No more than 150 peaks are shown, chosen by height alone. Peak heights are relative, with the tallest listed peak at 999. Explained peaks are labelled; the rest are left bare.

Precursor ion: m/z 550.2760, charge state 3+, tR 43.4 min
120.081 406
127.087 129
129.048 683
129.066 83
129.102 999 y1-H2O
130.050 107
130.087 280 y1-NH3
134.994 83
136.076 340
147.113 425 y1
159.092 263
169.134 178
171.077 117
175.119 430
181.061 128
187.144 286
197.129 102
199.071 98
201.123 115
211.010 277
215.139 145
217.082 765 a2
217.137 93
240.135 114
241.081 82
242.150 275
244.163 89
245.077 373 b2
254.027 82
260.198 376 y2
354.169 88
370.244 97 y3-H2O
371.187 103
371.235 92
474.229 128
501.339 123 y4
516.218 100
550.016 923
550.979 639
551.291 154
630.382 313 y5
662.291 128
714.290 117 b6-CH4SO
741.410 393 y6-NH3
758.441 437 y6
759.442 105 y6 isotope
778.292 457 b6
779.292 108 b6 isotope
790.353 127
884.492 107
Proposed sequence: DEEKM[Oxidation]ELQEIQLK [50%]; DEEKM[Oxidation]EIQEIQLK [50%]
Measured neutral mass: 1647.806 Da

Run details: Material from Homo sapiens was analysed. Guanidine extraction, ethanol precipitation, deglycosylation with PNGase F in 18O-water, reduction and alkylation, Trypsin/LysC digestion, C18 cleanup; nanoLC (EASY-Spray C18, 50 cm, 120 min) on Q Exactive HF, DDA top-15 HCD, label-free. Conditions of this sample: material: left anterior descending coronary artery, distal segment. Peptides were produced with trypsin as the protease. Tandem mass spectra were obtained on Q Exactive HF by means of HCD fragmentation.